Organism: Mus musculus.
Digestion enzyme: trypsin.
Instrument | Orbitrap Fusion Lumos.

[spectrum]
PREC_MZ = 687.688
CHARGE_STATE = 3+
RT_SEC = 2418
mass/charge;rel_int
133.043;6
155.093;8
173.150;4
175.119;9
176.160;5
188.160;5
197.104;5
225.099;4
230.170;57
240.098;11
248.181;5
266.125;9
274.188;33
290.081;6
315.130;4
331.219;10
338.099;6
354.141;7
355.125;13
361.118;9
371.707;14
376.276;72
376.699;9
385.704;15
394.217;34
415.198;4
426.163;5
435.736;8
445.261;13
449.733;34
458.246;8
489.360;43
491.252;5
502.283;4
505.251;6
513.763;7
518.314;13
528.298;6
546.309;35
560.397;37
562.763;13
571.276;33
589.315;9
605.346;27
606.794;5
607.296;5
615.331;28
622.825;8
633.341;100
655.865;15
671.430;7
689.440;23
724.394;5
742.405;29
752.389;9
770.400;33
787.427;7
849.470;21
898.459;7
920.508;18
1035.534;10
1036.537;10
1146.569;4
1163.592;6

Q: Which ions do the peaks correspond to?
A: y1 = 376.276, y2 = 489.360, y3 = 560.397, y4 = 689.440, y5 = 849.470, y6 = 920.508, y7 = 1035.534, y8 = 1163.592, b1 = 331.219, b2 = 445.261, b3 = 546.309, b4 = 633.341, b5 = 770.400, b5 2+ = 385.704, b6 = 898.459, b6 2+ = 449.733, b7 2+ = 513.763, b8 2+ = 571.276, b9 2+ = 606.794, y4-H2O = 671.430, y8-NH3 = 1146.569, b3-H2O = 528.298, b4-H2O = 615.331, b5-H2O = 752.389, b5-H2O 2+ = 376.699, b7-NH3 2+ = 505.251, b8-NH3 2+ = 562.763, a3 = 518.314, a4 = 605.346, a5 = 742.405, int. SH-CO = 197.104, int. SH = 225.099, int. HQ = 266.125, int. C[+57.0215]E = 290.081, int. QDA = 315.130, int. AC[+57.0215]E = 361.118, imm. C(cam) = 133.043, intact tag = 230.170, b9 2+ M+1 = 607.296, y7 M+1 = 1036.537

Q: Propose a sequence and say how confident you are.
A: [+229.1629]-TNTSHQQDAC[+57.0215]EALK[+229.1629]
ID confidence: confident